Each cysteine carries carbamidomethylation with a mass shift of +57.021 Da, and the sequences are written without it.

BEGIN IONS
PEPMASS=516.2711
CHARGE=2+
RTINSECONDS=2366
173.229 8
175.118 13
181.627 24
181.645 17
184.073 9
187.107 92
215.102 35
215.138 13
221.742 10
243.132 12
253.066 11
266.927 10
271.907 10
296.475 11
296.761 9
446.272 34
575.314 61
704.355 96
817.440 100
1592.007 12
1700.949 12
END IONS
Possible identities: {"DVIEEALSR": 0.99}
Modified residues: none; Theoretical neutral mass: 1030.5295 Da; Mass error: -1.8 ppm; Cleavages seen: 5 of 8; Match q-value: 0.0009; Protein match: U3 small nucleolar RNA-associated protein 7 (UTP7, P40055); Position in protein: 544-552; Organism: Saccharomyces cerevisiae; Order not shown by the fragments: D1-V2, A6-S8
Assigned peaks: 817.440 [y7], 704.355 [y6], 187.107 [a2], 575.314 [y5], 215.102 [b2], 446.272 [y4], 175.118 [y1], 215.138 [int IE-CO], 243.132 [int IE]

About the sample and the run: The origin of the sample is Saccharomyces cerevisiae. Vacuole isolation from stationary-phase cells; digestion with the Preomics iST kit; label-free DDA on an Orbitrap Eclipse with FAIMS (-45/-65 V); Proteome Discoverer search against UniProt yeast, 1% FDR. Conditions of this sample: strain: BY4741; material: isolated vacuoles; genotype: vps35 deletion; time: stationary phase. Enzyme used for proteolysis: trypsin. Spectra were acquired by HCD fragmentation; the instrument was Orbitrap Eclipse.